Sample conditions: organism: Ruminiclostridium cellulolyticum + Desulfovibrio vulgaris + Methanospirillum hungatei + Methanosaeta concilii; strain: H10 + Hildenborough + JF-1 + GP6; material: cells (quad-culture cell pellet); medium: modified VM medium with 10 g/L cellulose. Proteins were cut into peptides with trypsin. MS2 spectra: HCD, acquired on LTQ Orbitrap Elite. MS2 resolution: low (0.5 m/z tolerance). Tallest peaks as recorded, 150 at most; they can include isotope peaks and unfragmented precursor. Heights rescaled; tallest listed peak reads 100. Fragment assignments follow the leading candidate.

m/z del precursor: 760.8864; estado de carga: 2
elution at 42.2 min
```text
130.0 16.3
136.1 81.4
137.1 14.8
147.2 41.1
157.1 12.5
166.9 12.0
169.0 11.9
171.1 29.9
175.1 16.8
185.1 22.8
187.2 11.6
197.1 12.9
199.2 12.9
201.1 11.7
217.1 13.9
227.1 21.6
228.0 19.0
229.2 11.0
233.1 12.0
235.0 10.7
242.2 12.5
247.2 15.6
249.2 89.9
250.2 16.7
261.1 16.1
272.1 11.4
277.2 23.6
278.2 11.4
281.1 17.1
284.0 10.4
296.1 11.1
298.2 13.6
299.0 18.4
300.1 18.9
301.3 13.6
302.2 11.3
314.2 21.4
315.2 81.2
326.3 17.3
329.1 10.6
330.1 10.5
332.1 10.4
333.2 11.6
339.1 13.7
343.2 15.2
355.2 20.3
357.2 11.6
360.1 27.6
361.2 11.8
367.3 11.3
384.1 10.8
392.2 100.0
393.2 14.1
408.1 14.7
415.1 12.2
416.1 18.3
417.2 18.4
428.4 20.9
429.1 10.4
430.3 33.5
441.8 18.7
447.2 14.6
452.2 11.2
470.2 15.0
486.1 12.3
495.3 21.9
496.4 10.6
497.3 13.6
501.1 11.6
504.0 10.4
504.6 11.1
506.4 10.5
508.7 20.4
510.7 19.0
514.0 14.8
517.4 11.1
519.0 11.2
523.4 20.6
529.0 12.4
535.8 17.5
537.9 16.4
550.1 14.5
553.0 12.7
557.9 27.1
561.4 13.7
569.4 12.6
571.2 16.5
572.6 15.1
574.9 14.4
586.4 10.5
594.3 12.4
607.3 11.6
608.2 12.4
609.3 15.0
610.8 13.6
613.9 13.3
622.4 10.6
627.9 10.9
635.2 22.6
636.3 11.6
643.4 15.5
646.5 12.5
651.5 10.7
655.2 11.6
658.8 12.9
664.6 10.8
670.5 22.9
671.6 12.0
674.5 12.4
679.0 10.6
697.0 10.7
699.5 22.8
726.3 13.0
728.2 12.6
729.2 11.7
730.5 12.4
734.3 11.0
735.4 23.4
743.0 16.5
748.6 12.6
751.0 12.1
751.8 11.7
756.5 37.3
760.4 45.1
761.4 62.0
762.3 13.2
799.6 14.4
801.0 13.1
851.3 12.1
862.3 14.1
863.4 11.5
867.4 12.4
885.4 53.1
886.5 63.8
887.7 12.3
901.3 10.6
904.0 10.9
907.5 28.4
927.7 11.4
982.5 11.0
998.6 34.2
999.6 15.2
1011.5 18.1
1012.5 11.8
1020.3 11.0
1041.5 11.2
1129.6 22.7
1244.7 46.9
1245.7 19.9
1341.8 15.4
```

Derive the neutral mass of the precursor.
1519.758 Da. Working: subtract the proton mass 1.00728 from the m/z, then multiply by 2.

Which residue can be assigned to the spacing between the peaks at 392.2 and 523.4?
The interval measures 131.2 and matches methionine (M), residue mass 131.0.

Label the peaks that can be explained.
y1 +K 147.2, y3 +PA 315.2, y4 +D 430.3, y7 +GIV 699.5, y8 +G 756.5, y9 +E 885.4, y10 +I 998.6, y11 +M 1129.6, y12 +D 1244.7, b2 +YI 277.2, b3 +D 392.2, b4 +M 523.4, y3-NH3 298.2, a2 249.2, a4 495.3, b3 isotope 393.2, y10 isotope 999.6, y12 isotope 1245.7

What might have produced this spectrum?
* YIDMIEGGIVDPAK | 0.99

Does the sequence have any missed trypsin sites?
No missed sites.

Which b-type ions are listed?
b2, b3 and b4.

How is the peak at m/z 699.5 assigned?
m/z 699.5 is assigned as y7, that is, the last 7 residues (GIVDPAK), charge 1+.

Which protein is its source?
Chaperonin GroEL (groEL, B8I5W0, Ruminiclostridium cellulolyticum), residues 484 to 497.